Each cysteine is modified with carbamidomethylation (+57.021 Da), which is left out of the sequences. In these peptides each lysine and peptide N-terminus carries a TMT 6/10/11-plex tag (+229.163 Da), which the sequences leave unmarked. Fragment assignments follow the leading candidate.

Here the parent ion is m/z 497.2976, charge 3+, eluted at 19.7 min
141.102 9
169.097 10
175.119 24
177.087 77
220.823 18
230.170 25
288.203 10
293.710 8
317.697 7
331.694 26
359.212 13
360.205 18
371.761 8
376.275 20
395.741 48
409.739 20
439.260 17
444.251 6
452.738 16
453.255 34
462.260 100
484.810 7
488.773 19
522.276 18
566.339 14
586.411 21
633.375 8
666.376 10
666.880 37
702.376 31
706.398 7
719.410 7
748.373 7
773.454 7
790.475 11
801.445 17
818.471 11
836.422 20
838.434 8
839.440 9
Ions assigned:
- 230.170: tag ion
- 586.411: y3
- 376.275: y1
- 522.276: b2
- 452.738: b5 2+
- 566.339: y7 2+
- 359.212: b1
- 293.710: y3 2+
- 371.761: y4 2+
- 748.373: b4
- 484.810: y6 2+
Peptide call: EYPERPIK, 98%
Calculated mass: 1488.8706 Da
Share of listed intensity explained: 20%
Backbone bonds with an ion: 5 of 7
Observed mass: 1488.871 Da
Peptide ends: one end was not made by the enzyme
Order not fixed by the main ion series: P3-E4, P6-I7

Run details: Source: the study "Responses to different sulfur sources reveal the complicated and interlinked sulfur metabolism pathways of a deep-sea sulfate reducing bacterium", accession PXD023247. Source organism: Oceanidesulfovibrio marinus. Sample conditions: run type: fraction series; strain: CS1; material: cells. Protein digestion was performed with trypsin. Mass spectrometer Q Exactive Plus, fragmentation HCD.